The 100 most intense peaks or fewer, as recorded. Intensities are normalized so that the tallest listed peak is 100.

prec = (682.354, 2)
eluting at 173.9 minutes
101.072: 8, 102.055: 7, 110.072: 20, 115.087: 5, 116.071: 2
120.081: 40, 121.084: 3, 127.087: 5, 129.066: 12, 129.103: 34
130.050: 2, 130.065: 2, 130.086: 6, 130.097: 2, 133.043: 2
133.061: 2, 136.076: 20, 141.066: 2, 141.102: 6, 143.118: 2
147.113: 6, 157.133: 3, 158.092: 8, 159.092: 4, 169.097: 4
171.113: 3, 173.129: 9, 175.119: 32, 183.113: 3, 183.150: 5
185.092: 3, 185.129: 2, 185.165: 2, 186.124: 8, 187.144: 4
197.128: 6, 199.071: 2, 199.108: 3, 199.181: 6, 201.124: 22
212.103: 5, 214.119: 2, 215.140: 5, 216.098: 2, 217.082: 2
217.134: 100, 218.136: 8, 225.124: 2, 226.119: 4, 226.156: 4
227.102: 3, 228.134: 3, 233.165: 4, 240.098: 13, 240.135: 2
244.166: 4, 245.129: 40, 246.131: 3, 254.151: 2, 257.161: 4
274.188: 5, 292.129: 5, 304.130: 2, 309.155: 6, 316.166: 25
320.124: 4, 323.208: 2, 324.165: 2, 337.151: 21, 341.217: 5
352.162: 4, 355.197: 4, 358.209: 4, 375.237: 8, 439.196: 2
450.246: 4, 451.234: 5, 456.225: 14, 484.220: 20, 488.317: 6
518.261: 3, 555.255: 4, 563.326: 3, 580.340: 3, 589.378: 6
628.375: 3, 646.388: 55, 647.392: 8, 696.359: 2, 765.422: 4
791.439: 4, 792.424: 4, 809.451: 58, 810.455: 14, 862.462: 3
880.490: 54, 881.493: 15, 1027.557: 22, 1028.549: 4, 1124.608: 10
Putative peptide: (pyro)-QQPFAYGTLTVR [99%]
Chemical formula: C63H94N16O18 | Calculated monoisotopic mass: 1362.6932 Da | Intensity explained: 75% | Neutral mass: 1362.693 Da
Peak annotations: 175.119 is y1, 274.188 is y2, 375.237 is y3, 488.317 is y4, 646.388 is y6, 809.451 is y7, 880.490 is y8, 1027.557 is y9, 1124.608 is y10, 240.098 is b2, 337.151 is b3, 484.220 is b4, 555.255 is b5, 158.092 is y1-NH3, 257.161 is y2-NH3, 358.209 is y3-NH3, 628.375 is y6-H2O, 791.439 is y7-H2O, 792.424 is y7-NH3, 320.124 is b3-NH3, 212.103 is a2, 309.155 is a3, 456.225 is a4, 173.129 is internal TV-CO, 183.113 is internal TV-H2O, 187.144 is internal TL-CO, 197.128 is internal TL-H2O, 201.124 is internal TV, 215.140 is internal TL, 217.134 is internal PF-CO, 226.119 is internal QP, 245.129 is internal PF, 292.129 is internal AYG, 316.166 is internal PFA, 439.196 is internal FAYG, 101.072 is imm. Q, 120.081 is imm. F, 136.076 is imm. Y, 121.084 is imm. F 13C, 218.136 is internal PF-CO 13C, 246.131 is internal PF 13C, 647.392 is y6 13C, 810.455 is y7 13C, 881.493 is y8 13C

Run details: Source organism: Homo sapiens. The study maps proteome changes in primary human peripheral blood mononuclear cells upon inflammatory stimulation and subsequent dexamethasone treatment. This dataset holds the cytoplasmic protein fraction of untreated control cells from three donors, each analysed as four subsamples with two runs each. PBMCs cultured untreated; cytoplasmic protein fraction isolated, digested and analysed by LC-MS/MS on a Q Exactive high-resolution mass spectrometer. Sample details: material: peripheral blood mononuclear cells; treatment: untreated control; extract: cytoplasmic proteins; method: LC-MS/MS, Q Exactive. Digestion protease: trypsin. Fragmentation type: HCD.